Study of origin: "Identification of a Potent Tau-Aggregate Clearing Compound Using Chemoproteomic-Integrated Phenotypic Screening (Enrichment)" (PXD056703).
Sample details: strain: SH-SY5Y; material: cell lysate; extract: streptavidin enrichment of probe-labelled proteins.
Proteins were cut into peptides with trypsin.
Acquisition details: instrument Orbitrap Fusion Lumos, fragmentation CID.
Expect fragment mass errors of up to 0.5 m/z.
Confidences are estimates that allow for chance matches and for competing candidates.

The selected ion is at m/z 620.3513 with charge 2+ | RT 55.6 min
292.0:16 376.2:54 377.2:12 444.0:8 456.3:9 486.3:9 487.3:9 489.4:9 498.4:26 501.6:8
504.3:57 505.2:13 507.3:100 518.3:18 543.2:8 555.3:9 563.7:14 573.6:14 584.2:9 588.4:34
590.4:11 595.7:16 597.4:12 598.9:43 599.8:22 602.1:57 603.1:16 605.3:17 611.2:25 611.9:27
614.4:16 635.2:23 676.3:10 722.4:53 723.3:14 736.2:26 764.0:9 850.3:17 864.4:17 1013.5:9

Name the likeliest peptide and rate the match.
ILYQSMQK(+229.16) [99%]

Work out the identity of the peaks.
y1	376.2
y1 M+1	377.2
y2-H2O	486.3
y2	504.3
y2 M+1	505.2
y6^2	507.3
b4	518.3
y7^2	563.7
b5	605.3
precursor-H2O^2	611.2
y3	635.2
y4	722.4
y4 M+1	723.3
b6	736.2
y5	850.3
b7	864.4
y6	1013.5

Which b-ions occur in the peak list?
b4, b5, b6 and b7.

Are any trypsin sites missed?
Zero missed sites.